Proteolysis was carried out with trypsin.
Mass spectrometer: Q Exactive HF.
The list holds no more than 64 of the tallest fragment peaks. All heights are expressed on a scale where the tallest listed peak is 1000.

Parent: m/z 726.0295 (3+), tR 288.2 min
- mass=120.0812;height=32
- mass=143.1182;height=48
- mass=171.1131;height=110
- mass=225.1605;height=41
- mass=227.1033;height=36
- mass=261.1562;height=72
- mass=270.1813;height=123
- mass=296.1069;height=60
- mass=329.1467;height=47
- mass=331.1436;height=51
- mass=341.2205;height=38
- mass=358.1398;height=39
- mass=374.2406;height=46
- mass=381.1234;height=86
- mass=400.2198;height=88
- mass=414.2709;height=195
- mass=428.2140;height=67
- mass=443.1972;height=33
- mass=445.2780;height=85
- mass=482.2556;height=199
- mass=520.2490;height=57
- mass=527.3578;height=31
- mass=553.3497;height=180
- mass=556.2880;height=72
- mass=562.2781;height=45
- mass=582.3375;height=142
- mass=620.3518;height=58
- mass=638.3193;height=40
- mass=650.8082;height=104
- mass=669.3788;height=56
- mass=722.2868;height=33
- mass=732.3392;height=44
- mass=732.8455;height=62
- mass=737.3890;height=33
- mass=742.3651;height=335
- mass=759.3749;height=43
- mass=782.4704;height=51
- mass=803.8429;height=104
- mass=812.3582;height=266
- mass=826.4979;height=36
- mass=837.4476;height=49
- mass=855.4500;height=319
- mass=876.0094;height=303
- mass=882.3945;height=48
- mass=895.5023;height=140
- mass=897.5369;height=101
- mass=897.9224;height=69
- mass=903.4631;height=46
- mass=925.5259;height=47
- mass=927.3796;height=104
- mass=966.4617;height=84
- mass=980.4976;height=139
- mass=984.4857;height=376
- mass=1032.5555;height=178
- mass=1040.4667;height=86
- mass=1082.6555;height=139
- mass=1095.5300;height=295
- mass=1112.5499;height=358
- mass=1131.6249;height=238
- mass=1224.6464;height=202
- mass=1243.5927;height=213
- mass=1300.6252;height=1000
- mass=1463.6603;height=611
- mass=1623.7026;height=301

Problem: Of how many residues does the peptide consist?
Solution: 20 residues long.

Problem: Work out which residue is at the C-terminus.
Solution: Lysine, written K.

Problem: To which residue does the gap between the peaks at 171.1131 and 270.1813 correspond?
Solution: The peaks are 99.0682 apart, matching valine (V) with residue mass 99.0684.

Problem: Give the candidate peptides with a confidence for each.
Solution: {"VAVLGIC(cam)YGMQEIC(cam)HALGGK": 0.99}

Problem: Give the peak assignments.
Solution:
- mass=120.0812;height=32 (?)
- mass=143.1182;height=48 (a2)
- mass=171.1131;height=110 (b2)
- mass=225.1605;height=41 (?)
- mass=227.1033;height=36 (?)
- mass=261.1562;height=72 (y3)
- mass=270.1813;height=123 (b3)
- mass=296.1069;height=60 (?)
- mass=329.1467;height=47 (?)
- mass=331.1436;height=51 (GIC(cam) internal)
- mass=341.2205;height=38 (AVLG internal)
- mass=358.1398;height=39 (?)
- mass=374.2406;height=46 (y4)
- mass=381.1234;height=86 (C(cam)YG internal)
- mass=400.2198;height=88 (?)
- mass=414.2709;height=195 (?)
- mass=428.2140;height=67 (?)
- mass=443.1972;height=33 (?)
- mass=445.2780;height=85 (y5)
- mass=482.2556;height=199 (?)
- mass=520.2490;height=57 (?)
- mass=527.3578;height=31 (?)
- mass=553.3497;height=180 (?)
- mass=556.2880;height=72 (?)
- mass=562.2781;height=45 (?)
- mass=582.3375;height=142 (y6)
- mass=620.3518;height=58 (?)
- mass=638.3193;height=40 (?)
- mass=650.8082;height=104 (y12²⁺)
- mass=669.3788;height=56 (?)
- mass=722.2868;height=33 (?)
- mass=732.3392;height=44 (y13²⁺)
- mass=732.8455;height=62 (y13²⁺ isotope)
- mass=737.3890;height=33 (?)
- mass=742.3651;height=335 (y7)
- mass=759.3749;height=43 (?)
- mass=782.4704;height=51 (?)
- mass=803.8429;height=104 (y14-NH3²⁺)
- mass=812.3582;height=266 (y14²⁺)
- mass=826.4979;height=36 (?)
- mass=837.4476;height=49 (?)
- mass=855.4500;height=319 (y8)
- mass=876.0094;height=303 (?)
- mass=882.3945;height=48 (?)
- mass=895.5023;height=140 (?)
- mass=897.5369;height=101 (?)
- mass=897.9224;height=69 (?)
- mass=903.4631;height=46 (?)
- mass=925.5259;height=47 (?)
- mass=927.3796;height=104 (?)
- mass=966.4617;height=84 (?)
- mass=980.4976;height=139 (?)
- mass=984.4857;height=376 (y9)
- mass=1032.5555;height=178 (?)
- mass=1040.4667;height=86 (?)
- mass=1082.6555;height=139 (?)
- mass=1095.5300;height=295 (y10-NH3)
- mass=1112.5499;height=358 (y10)
- mass=1131.6249;height=238 (?)
- mass=1224.6464;height=202 (?)
- mass=1243.5927;height=213 (y11)
- mass=1300.6252;height=1000 (y12)
- mass=1463.6603;height=611 (y13)
- mass=1623.7026;height=301 (y14)

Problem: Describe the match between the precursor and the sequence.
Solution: The error is +1.3 ppm relative to the theoretical m/z of 726.0286.

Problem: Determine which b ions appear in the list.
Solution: b2 and b3.